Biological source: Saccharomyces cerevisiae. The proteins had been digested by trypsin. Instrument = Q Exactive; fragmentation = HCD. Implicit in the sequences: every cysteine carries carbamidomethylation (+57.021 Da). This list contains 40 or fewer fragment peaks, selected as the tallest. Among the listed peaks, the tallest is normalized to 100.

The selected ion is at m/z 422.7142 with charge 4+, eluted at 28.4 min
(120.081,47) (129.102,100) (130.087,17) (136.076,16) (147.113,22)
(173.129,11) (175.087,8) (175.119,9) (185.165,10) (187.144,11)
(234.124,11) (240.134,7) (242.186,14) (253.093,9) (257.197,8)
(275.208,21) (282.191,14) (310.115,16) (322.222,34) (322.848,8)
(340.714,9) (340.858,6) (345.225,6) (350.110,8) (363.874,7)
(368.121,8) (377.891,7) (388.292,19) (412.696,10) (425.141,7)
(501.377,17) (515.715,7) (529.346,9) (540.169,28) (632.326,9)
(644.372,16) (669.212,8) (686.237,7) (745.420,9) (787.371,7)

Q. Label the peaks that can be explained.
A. 129.102 is y1-H2O, 120.081 is immonium F, 540.169 is b5, 147.113 is y1, 275.208 is y2, 388.292 is y3, 130.087 is y1-NH3, 501.377 is y4, 310.115 is internal DHG, 350.110 is b3-H2O, 368.121 is b3, 669.212 is b6, 257.197 is y2-H2O, 425.141 is b4

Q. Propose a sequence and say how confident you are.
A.
#1 DDHGDEKNFELLKK 99%

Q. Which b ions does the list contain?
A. b3, b4, b5 and b6.